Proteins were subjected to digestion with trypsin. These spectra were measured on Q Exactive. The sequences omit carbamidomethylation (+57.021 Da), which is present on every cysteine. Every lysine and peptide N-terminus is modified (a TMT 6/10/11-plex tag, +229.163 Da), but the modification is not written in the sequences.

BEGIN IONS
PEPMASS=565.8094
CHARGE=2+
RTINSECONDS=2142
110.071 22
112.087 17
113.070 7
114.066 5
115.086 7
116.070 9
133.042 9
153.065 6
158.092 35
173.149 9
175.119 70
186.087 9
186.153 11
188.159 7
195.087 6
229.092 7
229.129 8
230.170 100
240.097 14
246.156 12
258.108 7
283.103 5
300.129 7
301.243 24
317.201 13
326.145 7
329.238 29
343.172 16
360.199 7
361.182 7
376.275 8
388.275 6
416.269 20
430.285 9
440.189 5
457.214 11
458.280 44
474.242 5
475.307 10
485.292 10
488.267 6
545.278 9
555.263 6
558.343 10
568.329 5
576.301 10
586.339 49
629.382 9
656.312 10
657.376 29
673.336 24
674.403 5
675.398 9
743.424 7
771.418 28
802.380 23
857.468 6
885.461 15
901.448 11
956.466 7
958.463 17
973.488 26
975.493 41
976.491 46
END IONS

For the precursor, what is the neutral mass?
Take the m/z, subtract 1.00728, multiply what remains by 2, and you get 1129.604 Da.

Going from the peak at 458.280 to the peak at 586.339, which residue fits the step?
It works out to 128.059, which fits glutamine (Q) (residue mass 128.059).

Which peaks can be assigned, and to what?
imm(R-NH3) = 112.087, y1-NH3 = 158.092, y1 = 175.119, internal AN = 186.087, internal NN = 229.092, y2-NH3 = 229.129, whole tag = 230.170, internal EQ-H2O = 240.097, y2 = 246.156, internal EQ = 258.108, internal ANN = 300.129, a1 = 301.243, b1 = 329.238, y3-NH3 = 343.172, y3 = 360.199, a2 = 430.285, y4-NH3 = 457.214, b2 = 458.280, y4 = 474.242, y5 = 545.278, a3 = 558.343, b3-H2O = 568.329, b3 = 586.339, a4 = 629.382, y6-NH3 = 656.312, b4 = 657.376, y6 = 673.336, a5 = 743.424, b5 = 771.418, y7 = 802.380, a6 = 857.468, b6 = 885.461

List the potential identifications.
VEQANNAR
Est. probability: 0.99

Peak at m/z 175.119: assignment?
m/z 175.119 is labelled y1, which refers to the last residue (R), charge 1+.

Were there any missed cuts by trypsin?
Count: 0.

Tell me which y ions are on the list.
y1, y2, y3, y4, y5, y6 and y7.